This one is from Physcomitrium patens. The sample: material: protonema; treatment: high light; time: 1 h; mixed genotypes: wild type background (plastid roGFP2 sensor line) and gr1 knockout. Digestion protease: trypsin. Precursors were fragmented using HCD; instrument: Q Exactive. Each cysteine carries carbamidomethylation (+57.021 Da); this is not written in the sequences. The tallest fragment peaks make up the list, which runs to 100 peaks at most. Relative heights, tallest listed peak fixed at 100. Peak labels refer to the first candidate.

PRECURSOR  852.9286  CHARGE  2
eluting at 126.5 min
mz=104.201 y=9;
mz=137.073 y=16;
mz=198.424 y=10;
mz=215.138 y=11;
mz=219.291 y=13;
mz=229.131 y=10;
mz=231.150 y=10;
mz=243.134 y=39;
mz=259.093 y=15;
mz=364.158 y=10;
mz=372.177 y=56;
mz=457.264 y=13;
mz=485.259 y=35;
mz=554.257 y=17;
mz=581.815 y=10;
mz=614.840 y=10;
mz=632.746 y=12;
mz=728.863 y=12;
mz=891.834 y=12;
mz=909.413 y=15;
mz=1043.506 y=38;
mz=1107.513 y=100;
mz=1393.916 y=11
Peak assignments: 909.41 is y8, 1107.51 is y10, 554.26 is y10^2, 243.13 is b2, 372.18 is b3, 485.26 is b4, 1043.51 is y10-CH4SO, 215.14 is a2, 457.26 is a4, 259.09 is internal EE
Putative IDs:
1. IEELLPTGSVDQM[+15.9949]TR, 0.90
Modified residues: oxidation on M13; Share of listed intensity explained: 70%; Bond coverage: 5 of 14; Protein match: Serpin domain-containing protein (LOC112293975, A0A2K1L3A3); Organism: Physcomitrium patens; Precursor neutral mass: 1703.843 Da; Order not fixed by the main ion series: I1-E2, P6-T7, G8-R15